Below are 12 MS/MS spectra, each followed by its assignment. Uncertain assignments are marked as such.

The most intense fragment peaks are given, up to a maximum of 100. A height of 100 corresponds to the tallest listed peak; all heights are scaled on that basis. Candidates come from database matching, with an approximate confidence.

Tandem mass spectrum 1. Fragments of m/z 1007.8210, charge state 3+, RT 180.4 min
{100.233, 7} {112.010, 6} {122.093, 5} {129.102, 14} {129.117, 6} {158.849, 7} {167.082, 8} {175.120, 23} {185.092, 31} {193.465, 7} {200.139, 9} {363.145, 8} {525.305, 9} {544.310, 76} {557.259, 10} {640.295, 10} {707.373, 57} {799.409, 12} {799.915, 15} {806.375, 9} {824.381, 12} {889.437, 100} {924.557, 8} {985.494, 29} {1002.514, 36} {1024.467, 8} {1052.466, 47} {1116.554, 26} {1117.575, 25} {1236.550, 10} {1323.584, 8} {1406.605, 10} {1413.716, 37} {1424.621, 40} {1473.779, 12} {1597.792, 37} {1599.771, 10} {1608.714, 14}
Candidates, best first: {"[Gln->pyro-Glu]-QEKPSSPSPMPSSTPSPSLNLGNTEEAIR": "90%"}
Backbone bonds with an ion: 12 of 28
Fragment ions:
* 175.120 = y1
* 889.437 = y8
* 1002.514 = y9
* 1116.554 = y10
* 1413.716 = y13
* 707.373 = y13 2+
* 1597.792 = y15
* 799.409 = y15 2+
* 985.494 = y19 2+
* 185.092 = b3 2+
* 640.295 = b6
* 824.381 = b8
* 1052.466 = b10
* 1236.550 = b12
* 1323.584 = b13
* 1424.621 = b14
* 1608.714 = b16
* 806.375 = b8-H2O
* 1406.605 = b14-H2O
* 1024.467 = a10
* 799.915 = y15 2+ isotope

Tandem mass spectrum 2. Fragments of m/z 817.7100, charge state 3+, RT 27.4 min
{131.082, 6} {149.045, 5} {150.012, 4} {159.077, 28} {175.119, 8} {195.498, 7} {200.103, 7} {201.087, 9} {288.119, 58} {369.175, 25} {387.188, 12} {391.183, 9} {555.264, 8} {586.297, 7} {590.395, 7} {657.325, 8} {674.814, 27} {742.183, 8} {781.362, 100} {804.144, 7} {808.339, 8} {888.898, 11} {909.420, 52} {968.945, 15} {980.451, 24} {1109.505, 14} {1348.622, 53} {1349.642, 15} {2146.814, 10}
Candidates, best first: {"SAEVQAAQ[Deamidated]STEPAAEAGAPEGEGHR": "80%", "SAEVQAAQSTEPAAEAGAPEGEGHR as its M+1 isotope": "15%"}
The 1 Da shift has two readings: isotope or deamidation.
Fragment ions for the first candidate:
* 175.119 = y1
* 555.264 = y5
* 781.362 = y7
* 391.183 = y7 2+
* 909.420 = y9
* 980.451 = y10
* 1109.505 = y11
* 1348.622 = y14
* 674.814 = y14 2+
* 968.945 = y20 2+
* 159.077 = b2
* 288.119 = b3
* 387.188 = b4
* 657.325 = b7
* 888.898 = y18-H2O 2+
* 369.175 = b4-H2O
* 131.082 = a2
* 200.103 = int. QA
* 201.087 = int. AE

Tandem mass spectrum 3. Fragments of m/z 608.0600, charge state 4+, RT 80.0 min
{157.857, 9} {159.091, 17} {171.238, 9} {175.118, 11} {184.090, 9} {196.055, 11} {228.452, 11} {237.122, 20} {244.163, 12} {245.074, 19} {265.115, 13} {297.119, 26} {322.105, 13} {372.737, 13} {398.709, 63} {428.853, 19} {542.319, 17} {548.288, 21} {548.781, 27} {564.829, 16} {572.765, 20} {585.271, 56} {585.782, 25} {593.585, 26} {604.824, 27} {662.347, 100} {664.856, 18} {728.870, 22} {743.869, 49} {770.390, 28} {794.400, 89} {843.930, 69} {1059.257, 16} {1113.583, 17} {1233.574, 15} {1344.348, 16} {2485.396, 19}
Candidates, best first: {"EGQIQSVVTYDLALDSGRPHSR as its M+1 isotope": "85%"}
Backbone bonds with an ion: 8 of 21
Fragment ions:
* 175.118 = y1
* 398.709 = y7 2+
* 548.288 = y10 2+
* 604.824 = y11 2+
* 662.347 = y12 2+
* 743.869 = y13 2+
* 794.400 = y14 2+
* 843.930 = y15 2+
* 297.119 = b3-H2O
* 237.122 = int. TY-CO
* 265.115 = int. TY

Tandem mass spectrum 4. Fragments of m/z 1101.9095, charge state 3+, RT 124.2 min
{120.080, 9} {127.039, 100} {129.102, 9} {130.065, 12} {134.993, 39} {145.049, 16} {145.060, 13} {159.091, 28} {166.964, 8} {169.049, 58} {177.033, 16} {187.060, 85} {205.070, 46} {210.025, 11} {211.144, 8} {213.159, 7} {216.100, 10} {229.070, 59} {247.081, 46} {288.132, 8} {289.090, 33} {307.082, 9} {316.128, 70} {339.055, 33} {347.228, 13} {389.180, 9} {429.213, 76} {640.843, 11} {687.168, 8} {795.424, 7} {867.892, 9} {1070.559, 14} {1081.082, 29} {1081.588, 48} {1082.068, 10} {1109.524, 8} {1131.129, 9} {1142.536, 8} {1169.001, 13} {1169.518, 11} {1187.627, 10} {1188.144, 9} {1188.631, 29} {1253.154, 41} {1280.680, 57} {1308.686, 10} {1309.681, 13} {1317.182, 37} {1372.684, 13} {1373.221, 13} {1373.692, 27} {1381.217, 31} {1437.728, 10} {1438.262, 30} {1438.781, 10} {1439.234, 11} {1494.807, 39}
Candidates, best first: {"WELLQQMNVGTRPINLEPIFQGYIDSLK as its M+1 isotope": "85%"}
Backbone bonds with an ion: 11 of 27
Fragment ions:
* 347.228 = y3
* 795.424 = y7
* 1070.559 = y9
* 1280.680 = y11
* 640.843 = y11 2+
* 1081.082 = y19 2+
* 1187.627 = y21 2+
* 1253.154 = y22 2+
* 1317.182 = y23 2+
* 1381.217 = y24 2+
* 316.128 = b2
* 429.213 = b3
* 129.102 = y1-H2O
* 1308.686 = y23-NH3 2+
* 1372.684 = y24-NH3 2+
* 288.132 = a2
* 120.080 = imm. F
* 159.091 = imm. W
* 1081.588 = y19 2+ isotope

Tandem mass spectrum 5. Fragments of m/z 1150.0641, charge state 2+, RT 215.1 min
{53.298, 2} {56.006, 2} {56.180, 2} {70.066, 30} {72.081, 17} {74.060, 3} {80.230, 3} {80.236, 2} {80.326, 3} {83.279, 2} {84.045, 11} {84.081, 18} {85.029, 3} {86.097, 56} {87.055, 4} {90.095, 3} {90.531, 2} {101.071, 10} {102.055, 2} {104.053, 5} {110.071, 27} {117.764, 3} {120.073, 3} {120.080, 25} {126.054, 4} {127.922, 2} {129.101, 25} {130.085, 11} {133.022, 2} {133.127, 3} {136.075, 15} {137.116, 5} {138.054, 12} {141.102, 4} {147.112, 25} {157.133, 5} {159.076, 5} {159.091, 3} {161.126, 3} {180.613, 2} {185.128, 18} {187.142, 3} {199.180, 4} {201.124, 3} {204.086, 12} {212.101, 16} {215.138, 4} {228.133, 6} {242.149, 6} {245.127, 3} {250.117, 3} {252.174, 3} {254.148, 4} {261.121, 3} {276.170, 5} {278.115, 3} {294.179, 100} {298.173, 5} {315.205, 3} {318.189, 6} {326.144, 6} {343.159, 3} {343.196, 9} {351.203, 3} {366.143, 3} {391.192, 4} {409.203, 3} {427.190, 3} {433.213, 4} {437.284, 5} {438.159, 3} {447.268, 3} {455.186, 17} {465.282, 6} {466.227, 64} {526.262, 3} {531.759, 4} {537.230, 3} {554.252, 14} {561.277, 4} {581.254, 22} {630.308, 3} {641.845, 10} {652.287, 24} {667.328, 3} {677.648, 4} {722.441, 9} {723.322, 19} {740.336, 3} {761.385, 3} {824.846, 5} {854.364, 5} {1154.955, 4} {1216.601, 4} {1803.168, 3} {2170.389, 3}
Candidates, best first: {"FPNRLNLEAINYMAADGDFK": "99%"}
Backbone bonds with an ion: 10 of 19
Fragment ions:
* 147.112 = y1
* 294.179 = y2
* 409.203 = y3
* 466.227 = y4
* 581.254 = y5
* 652.287 = y6
* 723.322 = y7
* 854.364 = y8
* 245.127 = b2
* 641.845 = b11 2+
* 129.101 = y1-H2O
* 130.085 = y1-NH3
* 276.170 = y2-H2O
* 391.192 = y3-H2O
* 157.133 = int. AI-CO
* 185.128 = int. AI
* 212.101 = int. PN
* 228.133 = int. LN
* 366.143 = int. YMA
* 70.066 = imm. P
* 84.045 = imm. E-H2O
* 84.081 = imm. K-NH3
* 86.097 = imm. L/I
* 87.055 = imm. N
* 102.055 = imm. E
* 104.053 = imm. M
* 120.080 = imm. F
* 136.075 = imm. Y

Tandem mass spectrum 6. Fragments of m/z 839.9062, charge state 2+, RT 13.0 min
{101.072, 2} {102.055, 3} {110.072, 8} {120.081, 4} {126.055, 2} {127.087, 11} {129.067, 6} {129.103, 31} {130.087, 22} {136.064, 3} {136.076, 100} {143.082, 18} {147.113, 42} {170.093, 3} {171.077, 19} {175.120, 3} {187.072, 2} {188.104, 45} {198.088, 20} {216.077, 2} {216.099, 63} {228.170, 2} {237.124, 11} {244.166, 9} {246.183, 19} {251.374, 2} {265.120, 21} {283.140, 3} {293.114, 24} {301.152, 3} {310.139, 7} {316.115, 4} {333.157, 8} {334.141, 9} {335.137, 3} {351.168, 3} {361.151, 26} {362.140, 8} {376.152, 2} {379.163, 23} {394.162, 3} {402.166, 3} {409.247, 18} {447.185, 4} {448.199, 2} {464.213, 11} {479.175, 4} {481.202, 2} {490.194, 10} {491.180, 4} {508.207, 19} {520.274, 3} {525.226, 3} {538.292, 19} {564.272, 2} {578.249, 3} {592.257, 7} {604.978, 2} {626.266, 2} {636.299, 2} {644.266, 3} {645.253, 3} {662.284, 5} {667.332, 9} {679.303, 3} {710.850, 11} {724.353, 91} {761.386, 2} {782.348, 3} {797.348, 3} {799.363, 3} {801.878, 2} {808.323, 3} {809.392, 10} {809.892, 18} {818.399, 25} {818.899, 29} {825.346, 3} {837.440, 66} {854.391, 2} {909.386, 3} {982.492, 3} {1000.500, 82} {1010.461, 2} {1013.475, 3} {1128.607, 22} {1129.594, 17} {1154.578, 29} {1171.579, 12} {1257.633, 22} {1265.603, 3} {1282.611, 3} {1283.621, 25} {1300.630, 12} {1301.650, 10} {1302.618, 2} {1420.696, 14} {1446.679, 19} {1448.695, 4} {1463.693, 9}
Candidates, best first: {"NTYEK[Carbamyl]YLGEEYVK": "99%"}
Backbone bonds with an ion: 11 of 12
Fragment ions:
* 147.113 = y1
* 246.183 = y2
* 409.247 = y3
* 538.292 = y4
* 667.332 = y5
* 724.353 = y6
* 837.440 = y7
* 1000.500 = y8
* 1300.630 = y10
* 1463.693 = y11
* 216.099 = b2
* 379.163 = b3
* 508.207 = b4
* 679.303 = b5
* 129.103 = y1-H2O
* 130.087 = y1-NH3
* 228.170 = y2-H2O
* 520.274 = y4-H2O
* 982.492 = y8-H2O
* 1154.578 = y9-NH3
* 1282.611 = y10-H2O
* 1283.621 = y10-NH3
* 1446.679 = y11-NH3
* 198.088 = b2-H2O
* 361.151 = b3-H2O
* 362.140 = b3-NH3
* 490.194 = b4-H2O
* 491.180 = b4-NH3
* 662.284 = b5-NH3
* 825.346 = b6-NH3
* 188.104 = a2
* 351.168 = a3
* 187.072 = int. GE
* 237.124 = int. TY-CO
* 265.120 = int. TY
* 283.140 = int. EK[Carbamyl]-H2O
* 293.114 = int. YE
* 301.152 = int. EK[Carbamyl]
* 316.115 = int. GEE
* 376.152 = int. TYE-H2O
* 394.162 = int. TYE
* 464.213 = int. YEK[Carbamyl]
* 479.175 = int. GEEY
* 102.055 = imm. E
* 136.076 = imm. Y

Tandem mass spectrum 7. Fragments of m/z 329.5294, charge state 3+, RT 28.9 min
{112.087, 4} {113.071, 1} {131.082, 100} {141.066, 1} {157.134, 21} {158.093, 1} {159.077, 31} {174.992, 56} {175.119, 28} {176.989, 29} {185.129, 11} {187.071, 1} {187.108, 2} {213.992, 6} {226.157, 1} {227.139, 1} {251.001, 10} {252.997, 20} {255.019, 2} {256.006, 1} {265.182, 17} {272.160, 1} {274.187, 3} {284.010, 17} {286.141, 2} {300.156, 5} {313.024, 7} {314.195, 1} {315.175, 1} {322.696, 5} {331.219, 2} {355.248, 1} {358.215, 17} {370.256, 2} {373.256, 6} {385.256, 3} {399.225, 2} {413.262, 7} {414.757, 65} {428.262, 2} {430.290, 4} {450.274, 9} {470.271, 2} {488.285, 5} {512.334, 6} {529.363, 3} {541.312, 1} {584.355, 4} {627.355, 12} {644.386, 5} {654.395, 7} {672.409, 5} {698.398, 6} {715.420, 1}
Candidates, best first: {"SALADVVRR": "99%"}
Backbone bonds with an ion: 8 of 8
Fragment ions:
* 175.119 = y1
* 331.219 = y2
* 430.290 = y3
* 529.363 = y4
* 265.182 = y4 2+
* 644.386 = y5
* 322.696 = y5 2+
* 715.420 = y6
* 358.215 = y6 2+
* 414.757 = y7 2+
* 450.274 = y8 2+
* 159.077 = b2
* 272.160 = b3
* 158.093 = y1-NH3
* 314.195 = y2-NH3
* 413.262 = y3-NH3
* 512.334 = y4-NH3
* 627.355 = y5-NH3
* 698.398 = y6-NH3
* 141.066 = b2-H2O
* 131.082 = a2
* 157.134 = int. AL-CO
* 185.129 = int. AL
* 187.071 = int. AD
* 286.141 = int. ADV
* 300.156 = int. LAD
* 355.248 = int. VVR
* 399.225 = int. LADV
* 470.271 = int. DVVR
* 112.087 = imm. R-NH3

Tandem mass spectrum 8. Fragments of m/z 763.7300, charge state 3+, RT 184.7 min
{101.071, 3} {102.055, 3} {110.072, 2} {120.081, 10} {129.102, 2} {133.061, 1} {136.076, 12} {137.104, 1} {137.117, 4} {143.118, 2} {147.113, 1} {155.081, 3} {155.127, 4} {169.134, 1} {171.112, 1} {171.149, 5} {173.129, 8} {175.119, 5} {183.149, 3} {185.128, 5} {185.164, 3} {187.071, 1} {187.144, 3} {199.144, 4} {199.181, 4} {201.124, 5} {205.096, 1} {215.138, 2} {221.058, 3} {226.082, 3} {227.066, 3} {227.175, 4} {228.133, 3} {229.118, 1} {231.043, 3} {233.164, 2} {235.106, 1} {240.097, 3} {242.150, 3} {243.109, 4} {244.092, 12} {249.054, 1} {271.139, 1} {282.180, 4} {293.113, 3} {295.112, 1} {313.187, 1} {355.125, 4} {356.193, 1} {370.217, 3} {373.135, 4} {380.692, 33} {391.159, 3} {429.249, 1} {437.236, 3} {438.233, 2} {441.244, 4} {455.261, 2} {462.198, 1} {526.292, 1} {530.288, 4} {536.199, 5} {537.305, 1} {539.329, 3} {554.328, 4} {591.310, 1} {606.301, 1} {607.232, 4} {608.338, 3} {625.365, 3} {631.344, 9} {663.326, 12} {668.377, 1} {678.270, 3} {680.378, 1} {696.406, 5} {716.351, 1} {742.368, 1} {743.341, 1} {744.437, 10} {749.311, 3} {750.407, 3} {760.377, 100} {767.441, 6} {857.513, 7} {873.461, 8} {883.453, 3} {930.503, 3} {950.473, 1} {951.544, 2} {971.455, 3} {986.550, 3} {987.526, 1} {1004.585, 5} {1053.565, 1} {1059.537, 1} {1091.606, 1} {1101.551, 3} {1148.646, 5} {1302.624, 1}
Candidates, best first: {"VVNQLAAAYEQDLLPGGC[Carbamidomethyl]TLR as its M+1 isotope": "90%"}
Backbone bonds with an ion: 15 of 20
Fragment ions:
* 175.119 = y1
* 606.301 = y5
* 663.326 = y6
* 760.377 = y7
* 380.692 = y7 2+
* 873.461 = y8
* 437.236 = y8 2+
* 986.550 = y9
* 199.144 = b2
* 313.187 = b3
* 441.244 = b4
* 554.328 = b5
* 625.365 = b6
* 696.406 = b7
* 767.441 = b8
* 930.503 = b9
* 1059.537 = b10
* 1302.624 = b12
* 742.368 = y7-H2O
* 743.341 = y7-NH3
* 537.305 = b5-NH3
* 608.338 = b6-NH3
* 750.407 = b8-NH3
* 171.149 = a2
* 155.081 = int. PG
* 185.128 = int. LA
* 187.144 = int. TL-CO
* 199.181 = int. LL-CO
* 201.124 = int. DL-CO
* 215.138 = int. TL
* 227.175 = int. LL
* 229.118 = int. DL
* 235.106 = int. AY
* 242.150 = int. QL
* 243.109 = int. NQ
* 244.092 = int. QD
* 293.113 = int. YE
* 355.125 = int. EQD-H2O
* 356.193 = int. NQL
* 373.135 = int. EQD
* 455.261 = int. VNQL
* 536.199 = int. YEQD
* 101.071 = imm. Q
* 102.055 = imm. E
* 136.076 = imm. Y

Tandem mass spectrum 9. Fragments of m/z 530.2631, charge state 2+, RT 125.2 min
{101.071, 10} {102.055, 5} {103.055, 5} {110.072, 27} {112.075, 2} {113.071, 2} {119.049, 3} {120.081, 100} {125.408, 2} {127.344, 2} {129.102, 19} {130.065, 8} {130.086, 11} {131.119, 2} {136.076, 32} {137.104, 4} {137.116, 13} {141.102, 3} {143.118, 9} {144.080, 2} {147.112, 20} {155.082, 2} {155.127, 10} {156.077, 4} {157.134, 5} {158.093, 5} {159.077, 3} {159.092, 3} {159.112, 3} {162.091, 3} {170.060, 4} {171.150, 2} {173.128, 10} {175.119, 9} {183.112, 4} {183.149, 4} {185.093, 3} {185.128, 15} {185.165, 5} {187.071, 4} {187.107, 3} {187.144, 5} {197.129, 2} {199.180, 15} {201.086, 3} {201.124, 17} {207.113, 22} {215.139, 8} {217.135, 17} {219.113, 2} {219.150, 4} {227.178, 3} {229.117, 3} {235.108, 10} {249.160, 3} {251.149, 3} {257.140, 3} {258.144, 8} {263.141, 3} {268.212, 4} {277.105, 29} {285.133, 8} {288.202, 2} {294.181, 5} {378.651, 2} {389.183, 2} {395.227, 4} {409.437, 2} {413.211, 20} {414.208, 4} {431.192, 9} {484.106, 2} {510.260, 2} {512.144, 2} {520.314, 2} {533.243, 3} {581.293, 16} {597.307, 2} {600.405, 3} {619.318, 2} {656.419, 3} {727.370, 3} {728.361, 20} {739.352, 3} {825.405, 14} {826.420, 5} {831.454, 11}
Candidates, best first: {"FSPFADTFK": "99%"}
Backbone bonds with an ion: 7 of 8
Fragment ions:
* 147.112 = y1
* 294.181 = y2
* 395.227 = y3
* 510.260 = y4
* 581.293 = y5
* 728.361 = y6
* 825.405 = y7
* 413.211 = y7 2+
* 235.108 = b2
* 129.102 = y1-H2O
* 130.086 = y1-NH3
* 207.113 = a2
* 431.192 = int. PFAD
* 120.081 = imm. F

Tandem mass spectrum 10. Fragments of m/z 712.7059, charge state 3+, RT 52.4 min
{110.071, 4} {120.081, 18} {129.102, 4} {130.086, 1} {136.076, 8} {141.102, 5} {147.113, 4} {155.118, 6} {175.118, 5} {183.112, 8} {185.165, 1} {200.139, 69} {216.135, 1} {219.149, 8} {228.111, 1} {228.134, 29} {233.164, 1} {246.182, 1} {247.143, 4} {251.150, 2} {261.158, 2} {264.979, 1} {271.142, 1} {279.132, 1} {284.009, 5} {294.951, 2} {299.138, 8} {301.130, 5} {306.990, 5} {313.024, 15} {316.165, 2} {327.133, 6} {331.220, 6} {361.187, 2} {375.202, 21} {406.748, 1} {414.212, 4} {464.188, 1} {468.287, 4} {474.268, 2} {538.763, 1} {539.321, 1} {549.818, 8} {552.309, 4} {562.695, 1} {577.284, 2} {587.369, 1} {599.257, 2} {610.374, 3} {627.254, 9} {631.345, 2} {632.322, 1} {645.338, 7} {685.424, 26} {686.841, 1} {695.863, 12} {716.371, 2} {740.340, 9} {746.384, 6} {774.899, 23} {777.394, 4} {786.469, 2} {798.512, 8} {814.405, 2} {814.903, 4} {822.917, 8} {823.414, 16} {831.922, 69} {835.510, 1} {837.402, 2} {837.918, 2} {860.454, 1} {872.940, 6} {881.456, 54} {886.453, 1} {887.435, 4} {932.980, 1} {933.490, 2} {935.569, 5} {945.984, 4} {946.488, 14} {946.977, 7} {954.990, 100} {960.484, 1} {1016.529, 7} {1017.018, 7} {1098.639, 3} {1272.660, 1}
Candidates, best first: {"NIFVNGTTGEGLSLSVSERR": "90%"}
Backbone bonds with an ion: 9 of 19
Fragment ions:
* 175.118 = y1
* 331.220 = y2
* 552.309 = y10 2+
* 695.863 = y13 2+
* 774.899 = y15 2+
* 831.922 = y16 2+
* 881.456 = y17 2+
* 954.990 = y18 2+
* 228.134 = b2
* 375.202 = b3
* 474.268 = b4
* 645.338 = b6
* 746.384 = b7
* 716.371 = y6-NH3
* 1272.660 = y12-NH3
* 822.917 = y16-H2O 2+
* 823.414 = y16-NH3 2+
* 872.940 = y17-NH3 2+
* 945.984 = y18-H2O 2+
* 200.139 = a2
* 219.149 = int. FV-CO
* 233.164 = int. IF-CO
* 247.143 = int. FV
* 261.158 = int. IF
* 361.187 = int. FVN
* 120.081 = imm. F
Apparently also in the isolation window: YYYHIPALTGVK (2+, m/z 712.88): y1 147.113, y2 246.182, b2 327.133, b4 627.254, y7 685.424, b5 740.340, y8 798.512, y9 935.569

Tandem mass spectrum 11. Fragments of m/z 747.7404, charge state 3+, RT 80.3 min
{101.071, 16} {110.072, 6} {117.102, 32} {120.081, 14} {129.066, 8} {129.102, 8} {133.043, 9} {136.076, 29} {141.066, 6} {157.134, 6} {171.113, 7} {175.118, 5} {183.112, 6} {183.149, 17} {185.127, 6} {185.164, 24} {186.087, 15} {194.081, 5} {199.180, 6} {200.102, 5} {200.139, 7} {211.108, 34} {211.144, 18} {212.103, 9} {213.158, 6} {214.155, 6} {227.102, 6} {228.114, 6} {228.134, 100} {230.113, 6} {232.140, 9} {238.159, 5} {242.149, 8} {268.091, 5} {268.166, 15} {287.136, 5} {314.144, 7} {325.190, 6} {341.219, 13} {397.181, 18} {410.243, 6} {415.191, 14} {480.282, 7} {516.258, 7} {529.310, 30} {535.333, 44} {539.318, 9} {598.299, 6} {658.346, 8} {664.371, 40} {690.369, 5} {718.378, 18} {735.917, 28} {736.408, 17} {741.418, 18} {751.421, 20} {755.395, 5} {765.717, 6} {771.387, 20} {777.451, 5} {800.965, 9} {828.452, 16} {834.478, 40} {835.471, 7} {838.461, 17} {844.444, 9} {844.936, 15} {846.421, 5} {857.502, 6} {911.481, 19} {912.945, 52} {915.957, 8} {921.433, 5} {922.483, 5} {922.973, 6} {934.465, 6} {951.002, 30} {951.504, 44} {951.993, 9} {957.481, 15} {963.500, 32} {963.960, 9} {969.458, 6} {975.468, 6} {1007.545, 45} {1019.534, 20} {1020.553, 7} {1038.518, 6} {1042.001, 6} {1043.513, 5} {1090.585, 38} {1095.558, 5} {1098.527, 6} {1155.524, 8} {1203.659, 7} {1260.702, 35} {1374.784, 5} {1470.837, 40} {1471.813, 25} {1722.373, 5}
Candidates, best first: {"VQLGGVGC[Carbamidomethyl]PLGLASTITHGLYK": "99%"}
Backbone bonds with an ion: 11 of 21
Fragment ions:
* 480.282 = y4
* 718.378 = y6
* 1019.534 = y9
* 1090.585 = y10
* 1203.659 = y11
* 1260.702 = y12
* 1470.837 = y14
* 735.917 = y14 2+
* 844.444 = y16 2+
* 922.483 = y18 2+
* 951.002 = y19 2+
* 1007.545 = y20 2+
* 228.134 = b2
* 341.219 = b3
* 771.387 = b8
* 129.102 = y1-H2O
* 211.108 = b2-NH3
* 963.500 = b10-H2O
* 200.139 = a2
* 242.149 = int. GLA
* 268.166 = int. PLG
* 539.318 = int. PLGLAS
* 101.071 = imm. Q
* 110.072 = imm. H
* 133.043 = imm. C(cam)
* 136.076 = imm. Y
* 951.504 = y19 2+ isotope

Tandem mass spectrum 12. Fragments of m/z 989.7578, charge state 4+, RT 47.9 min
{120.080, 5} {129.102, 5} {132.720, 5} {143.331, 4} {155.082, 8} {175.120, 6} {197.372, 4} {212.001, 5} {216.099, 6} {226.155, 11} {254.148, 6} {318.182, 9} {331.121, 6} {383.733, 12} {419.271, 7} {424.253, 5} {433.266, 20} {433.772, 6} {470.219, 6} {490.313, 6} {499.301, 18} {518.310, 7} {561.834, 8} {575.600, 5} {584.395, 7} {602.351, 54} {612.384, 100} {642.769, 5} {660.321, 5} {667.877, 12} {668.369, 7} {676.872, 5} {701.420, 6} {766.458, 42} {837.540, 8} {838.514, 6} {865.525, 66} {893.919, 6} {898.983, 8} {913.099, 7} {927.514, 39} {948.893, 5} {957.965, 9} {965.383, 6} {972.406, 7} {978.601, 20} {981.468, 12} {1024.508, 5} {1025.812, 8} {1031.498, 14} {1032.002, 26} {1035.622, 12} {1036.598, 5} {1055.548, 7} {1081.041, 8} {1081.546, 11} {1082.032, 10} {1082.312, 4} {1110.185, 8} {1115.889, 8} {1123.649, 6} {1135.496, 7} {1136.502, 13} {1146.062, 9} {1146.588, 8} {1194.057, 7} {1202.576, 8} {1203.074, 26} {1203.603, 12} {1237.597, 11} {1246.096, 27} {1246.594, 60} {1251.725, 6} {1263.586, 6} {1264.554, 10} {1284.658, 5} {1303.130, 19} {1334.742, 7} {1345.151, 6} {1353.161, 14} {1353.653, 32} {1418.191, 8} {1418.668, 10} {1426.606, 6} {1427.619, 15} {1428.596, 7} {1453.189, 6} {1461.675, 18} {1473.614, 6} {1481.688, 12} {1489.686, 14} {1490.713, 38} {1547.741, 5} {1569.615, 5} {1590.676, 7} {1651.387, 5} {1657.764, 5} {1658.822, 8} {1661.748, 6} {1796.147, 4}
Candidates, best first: {"RASAILPGVLGSETLSNEVFQESEEEKQPEVPSSLAK": "90%"}
Backbone bonds with an ion: 17 of 36
Fragment ions:
* 602.351 = y6
* 701.420 = y7
* 927.514 = y9
* 957.965 = y17 2+
* 1031.498 = y18 2+
* 1081.041 = y19 2+
* 1202.576 = y21 2+
* 1246.096 = y22 2+
* 1353.161 = y24 2+
* 499.301 = b5
* 612.384 = b6
* 766.458 = b8
* 383.733 = b8 2+
* 865.525 = b9
* 433.266 = b9 2+
* 978.601 = b10
* 1035.622 = b11
* 518.310 = b11 2+
* 561.834 = b12 2+
* 676.872 = b14 2+
* 129.102 = y1-H2O
* 1194.057 = y21-NH3 2+
* 1237.597 = y22-NH3 2+
* 1334.742 = b14-H2O
* 667.877 = b14-H2O 2+
* 668.369 = b14-NH3 2+
* 155.082 = int. PG
* 254.148 = int. PGV
* 424.253 = int. PGVLG
* 120.080 = imm. F
* 1032.002 = y18 2+ isotope
* 1081.546 = y19 2+ isotope
* 1246.594 = y22 2+ isotope
* 1353.653 = y24 2+ isotope

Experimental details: This one is from Homo sapiens. Enzyme: trypsin. Acquired with HCD fragmentation.